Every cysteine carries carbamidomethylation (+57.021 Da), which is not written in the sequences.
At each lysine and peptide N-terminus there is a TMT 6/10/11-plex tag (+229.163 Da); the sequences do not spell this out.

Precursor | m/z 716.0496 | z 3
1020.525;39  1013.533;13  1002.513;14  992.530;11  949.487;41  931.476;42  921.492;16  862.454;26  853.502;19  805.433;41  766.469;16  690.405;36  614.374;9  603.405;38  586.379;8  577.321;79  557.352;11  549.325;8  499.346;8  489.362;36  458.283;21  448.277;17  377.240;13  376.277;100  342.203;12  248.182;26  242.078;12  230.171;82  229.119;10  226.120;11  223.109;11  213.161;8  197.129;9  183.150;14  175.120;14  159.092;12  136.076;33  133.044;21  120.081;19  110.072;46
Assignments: y1 +K (376.277), y2 +I (489.362), y3 +N (603.405), y4 +Y (766.469), y5 +S (853.502), y6 +C (1013.533), b1 +F (377.240), b2 +A (448.277), b3 +E (577.321), b4 +I (690.405), b5 +N[+0.9840] (805.433), b6 +G (862.454), b7 +S (949.487), b8 +A (1020.525), y3-17 (586.379), b7-18 (931.476), b8-18 (1002.513), a3 (549.325), a7 (921.492), a8 (992.530), int(IN[+0.9840]) (229.119), imm F (120.081), imm C(cam) (133.044), imm Y (136.076), intact tag (230.171)
Peptide call: FAEIN[+0.9840]GSALCSYNIK 0.99
Modified residues: deamidation on N5
Formula: C90[13C]8H154N20[15N]2O29S
Mass error: +4.1 ppm
Share of listed intensity explained: 78%
Cleavages seen: 14 of 14
Protein match: Choline transporter-like protein 1 (Slc44a1, Q6X893)
Position in protein: 130-144
Organism: Mus musculus

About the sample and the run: Species of origin: Mus musculus. The sample: strain: C57BL/6J; material: pancreatic islets.